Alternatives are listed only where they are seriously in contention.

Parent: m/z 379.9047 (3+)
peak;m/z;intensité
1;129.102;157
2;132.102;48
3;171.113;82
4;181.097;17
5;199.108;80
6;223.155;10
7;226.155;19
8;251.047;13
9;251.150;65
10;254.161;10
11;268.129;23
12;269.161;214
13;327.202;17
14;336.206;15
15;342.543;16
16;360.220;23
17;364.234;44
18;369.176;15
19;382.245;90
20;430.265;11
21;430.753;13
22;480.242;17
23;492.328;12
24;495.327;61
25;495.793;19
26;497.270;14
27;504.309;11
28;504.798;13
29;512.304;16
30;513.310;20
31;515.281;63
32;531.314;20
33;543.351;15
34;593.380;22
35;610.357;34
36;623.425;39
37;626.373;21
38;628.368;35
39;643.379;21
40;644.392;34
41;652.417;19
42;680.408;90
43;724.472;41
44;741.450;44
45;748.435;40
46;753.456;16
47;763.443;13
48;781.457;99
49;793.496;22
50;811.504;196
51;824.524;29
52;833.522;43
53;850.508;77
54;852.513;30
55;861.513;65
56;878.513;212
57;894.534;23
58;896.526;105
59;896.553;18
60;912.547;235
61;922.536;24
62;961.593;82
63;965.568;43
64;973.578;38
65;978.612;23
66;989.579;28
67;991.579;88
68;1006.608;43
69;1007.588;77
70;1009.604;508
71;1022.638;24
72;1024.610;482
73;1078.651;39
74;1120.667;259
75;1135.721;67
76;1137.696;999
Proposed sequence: KPTSTKIIHL 99%
Formula: C52H92N14O14
Mass error: +0.5 ppm
Matched intensity: 52%
Cleavages seen: 9 of 9
Species: Homo sapiens
Neutral mass: 1136.692 Da
Matched peaks: parent at 1137.696 | y(9) at 1009.604 | y(8) at 912.547 | y(2) at 269.161 | y(7) at 811.504 | y(3) at 382.245 | b(4)-NH3^2+ at 199.108 | y(2)-H2O at 251.150 | b(5) at 515.281 | y(4) at 495.327 | y(1) at 132.102 | y(3)-H2O at 364.234 | b(9) at 1006.608 | y(6) at 724.472 | y(5) at 623.425 | internal PTSTKI at 628.368 | b(8)-NH3 at 852.513 | b(9)-NH3 at 989.579 | a(9) at 978.612 | y(8)-H2O at 894.534 | y(7)-H2O at 793.496 | b(6) at 643.379 | b(2) at 226.155 | b(3) at 327.202 | b(5)-H2O at 497.270 | internal KIIH at 492.328 | internal STKI at 430.265

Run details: The sample was taken from Homo sapiens. Experimental condition: strain: C1R.B*07:02; material: B-lymphoblastoid cells; genotype: transfected with HLA-B*07:02; treatment: uninfected; extract: HLA class I peptides immunopurified with W6/32 antibody; fraction: pool 6. Measurement was carried out with no protease digestion. The mass spectrometer used for acquisition was Q Exactive.